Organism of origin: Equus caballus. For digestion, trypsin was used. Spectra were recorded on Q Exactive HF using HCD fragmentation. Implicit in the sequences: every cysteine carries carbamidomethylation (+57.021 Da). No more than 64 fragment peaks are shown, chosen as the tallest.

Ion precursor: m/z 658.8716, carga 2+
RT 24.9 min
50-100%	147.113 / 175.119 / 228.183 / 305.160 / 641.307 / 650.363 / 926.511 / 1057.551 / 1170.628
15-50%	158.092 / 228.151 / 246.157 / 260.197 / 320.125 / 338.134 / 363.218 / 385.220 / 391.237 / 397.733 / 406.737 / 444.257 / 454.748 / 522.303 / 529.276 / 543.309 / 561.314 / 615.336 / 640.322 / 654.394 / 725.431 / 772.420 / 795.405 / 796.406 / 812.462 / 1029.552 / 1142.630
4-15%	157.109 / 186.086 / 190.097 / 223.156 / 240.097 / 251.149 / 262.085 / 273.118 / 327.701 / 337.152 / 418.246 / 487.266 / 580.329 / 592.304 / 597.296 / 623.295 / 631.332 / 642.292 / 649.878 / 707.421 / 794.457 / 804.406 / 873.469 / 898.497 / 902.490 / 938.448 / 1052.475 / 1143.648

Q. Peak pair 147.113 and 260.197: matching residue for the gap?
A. The distance between the peaks is 113.084, which fits the residue mass of leucine or isoleucine (L/I), 113.084.

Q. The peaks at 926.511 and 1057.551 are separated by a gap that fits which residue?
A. Taking the difference yields 131.040, in agreement with methionine (M), residue mass 131.040.

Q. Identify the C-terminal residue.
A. Lysine (K)

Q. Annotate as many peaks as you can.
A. 147.11 y1 +K; 260.20 y2 +L; 391.24 y3 +M; 444.26 b4; 654.39 b6 +PL; 327.70 b6 2+; 725.43 b7 +A; 363.22 b7 2+; 812.46 b8 +S; 406.74 b8 2+; 926.51 b9 +N; 1057.55 b10 +M; 529.28 b10 2+; 1170.63 b11 +L; 487.27 y4-H2O; 1142.63 y11-H2O; 707.42 b7-H2O; 794.46 b8-H2O; 397.73 b8-H2O 2+; 454.75 b9-H2O 2+; 1029.55 a10; 650.36 parent-NH3 2+; 273.12 internal ASN

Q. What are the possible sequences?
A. RTVSPLASNMLK
How sure: 99%

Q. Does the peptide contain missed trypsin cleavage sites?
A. 1, after R1.